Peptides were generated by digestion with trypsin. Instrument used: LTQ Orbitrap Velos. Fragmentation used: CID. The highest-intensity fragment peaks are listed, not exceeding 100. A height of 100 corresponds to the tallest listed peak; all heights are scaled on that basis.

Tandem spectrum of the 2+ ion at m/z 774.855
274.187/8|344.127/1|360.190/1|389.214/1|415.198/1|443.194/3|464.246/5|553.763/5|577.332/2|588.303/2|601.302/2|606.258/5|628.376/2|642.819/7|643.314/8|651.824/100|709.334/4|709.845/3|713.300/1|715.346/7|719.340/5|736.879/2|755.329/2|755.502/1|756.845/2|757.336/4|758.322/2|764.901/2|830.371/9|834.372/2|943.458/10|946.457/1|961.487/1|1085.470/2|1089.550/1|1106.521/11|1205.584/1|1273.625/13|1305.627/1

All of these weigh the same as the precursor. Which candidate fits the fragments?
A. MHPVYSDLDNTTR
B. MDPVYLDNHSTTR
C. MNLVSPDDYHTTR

B, that is, MDPVYLDNHSTTR.

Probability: 99%
Peaks accounted for: 464.246 [y4], 601.302 [y5], 715.346 [y6], 830.371 [y7], 943.458 [y8], 1106.521 [y9], 553.763 [y9++], 1205.584 [y10], 651.824 [y11++], 709.334 [y12++], 344.127 [b3], 443.194 [b4], 606.258 [b5], 719.340 [b6], 834.372 [b7], 1085.470 [b9], 360.190 [y3-NH3], 642.819 [y11-H2O++], 643.314 [y11-NH3++], 415.198 [a4], 588.303 [int(PVYLD)]